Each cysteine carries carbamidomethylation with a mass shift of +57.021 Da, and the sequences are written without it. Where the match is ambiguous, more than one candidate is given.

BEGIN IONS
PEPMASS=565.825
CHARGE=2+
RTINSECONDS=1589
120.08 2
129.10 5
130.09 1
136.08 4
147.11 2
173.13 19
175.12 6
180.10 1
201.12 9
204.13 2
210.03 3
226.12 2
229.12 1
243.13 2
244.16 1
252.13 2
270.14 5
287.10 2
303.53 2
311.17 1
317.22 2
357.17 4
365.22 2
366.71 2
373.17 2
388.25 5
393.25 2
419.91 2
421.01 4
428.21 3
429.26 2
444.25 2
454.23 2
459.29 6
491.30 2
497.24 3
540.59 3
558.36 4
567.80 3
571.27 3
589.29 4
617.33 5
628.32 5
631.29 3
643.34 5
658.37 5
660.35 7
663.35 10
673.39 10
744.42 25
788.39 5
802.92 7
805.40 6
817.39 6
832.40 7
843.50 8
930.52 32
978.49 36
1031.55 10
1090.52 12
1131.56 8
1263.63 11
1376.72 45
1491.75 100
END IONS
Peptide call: VTSVADVAALGK
Match confidence: 0.99
Calculated monoisotopic mass: 1129.6343 Da
Explained intensity: 28%
Bond coverage: 10 of 11
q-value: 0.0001
Protein: protein-serine/threonine phosphatase (CHLRE_10g443550v5, A0A2K3DAN5)
Location: 796-807
Taxon: Chlamydomonas reinhardtii
Observed mass: 1129.635 Da
Order not shown by the fragments: V1-T2
Peaks accounted for:
- y1-H2O, 129.10
- y1-NH3, 130.09
- y1, 147.11
- a2, 173.13
- b2, 201.12
- y2, 204.13
- b3-H2O, 270.14
- y3, 317.22
- int(ADVA), 357.17
- int(SVAD), 373.17
- y4, 388.25
- y5, 459.29
- y6, 558.36
- y7, 673.39
- y8, 744.42
- y9, 843.50
- y10, 930.52

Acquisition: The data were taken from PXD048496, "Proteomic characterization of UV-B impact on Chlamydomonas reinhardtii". Sample origin: Chlamydomonas reinhardtii. Conditions of this sample: material: cells, membrane-enriched pellet; treatment: control (UV-B blocked); time: 16 h; medium: High Salt Medium. The digest was prepared with trypsin. Instrument = Q Exactive HF.